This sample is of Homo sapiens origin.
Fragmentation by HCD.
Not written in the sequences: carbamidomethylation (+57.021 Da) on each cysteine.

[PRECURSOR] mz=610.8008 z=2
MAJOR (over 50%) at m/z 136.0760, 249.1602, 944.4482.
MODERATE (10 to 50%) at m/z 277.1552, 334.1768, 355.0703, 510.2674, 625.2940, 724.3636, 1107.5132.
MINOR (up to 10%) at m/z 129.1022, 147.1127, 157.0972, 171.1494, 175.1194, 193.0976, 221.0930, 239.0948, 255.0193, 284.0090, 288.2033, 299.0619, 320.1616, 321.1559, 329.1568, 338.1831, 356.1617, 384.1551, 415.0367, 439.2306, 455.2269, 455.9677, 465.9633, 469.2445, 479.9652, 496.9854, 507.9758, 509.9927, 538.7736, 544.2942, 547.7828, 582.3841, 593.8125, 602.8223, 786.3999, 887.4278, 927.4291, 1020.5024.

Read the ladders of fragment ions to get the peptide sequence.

The precursor has m/z 610.8008 and charge 2+, which gives a neutral mass of 1219.587 Da.

y series | from C-terminus | start H2O + H+ (19.018):
y1 175.1194: +156.1016 = R
y2 338.1831: +163.0637 = Y
y3 439.2306: +101.0475 = T
y4 510.2674: +71.0368 = A
y5 625.2940: +115.0266 = D
y6 724.3636: +99.0696 = V
y7 887.4278: +163.0642 = Y
y8 944.4482: +57.0204 = G
y9 1107.5132: +163.0650 = Y
MH+ minus the last y ion: 113.08 = L/I

b ladder as read from the N-terminus, with a proton (1.007) as the base:
b2 277.1552: +276.1479 = a gap that may be L/I + Y (this step gives no order)
b3 334.1768: +57.0216 = G

With a calculated mass of 1219.587 Da, IYGYVDATYR is the matched peptide. The steps do not tell L from I, so the letters chosen there are not shown by the ladders.

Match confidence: very strong
Identified fragments: 175.1194 y1+ +R, 338.1831 y2+ +Y, 439.2306 y3+ +T, 510.2674 y4+ +A, 625.2940 y5+ +D, 724.3636 y6+ +V, 887.4278 y7+ +Y, 944.4482 y8+ +G, 1107.5132 y9+ +Y, 277.1552 b2+ +IY, 334.1768 b3+ +G, 321.1559 y2-NH3+, 927.4291 y8-NH3+, 249.1602 a2+, 193.0976 int YG-CO, 221.0930 int YG, 320.1616 int GYV, 384.1551 int YGY, 136.0760 immonium Y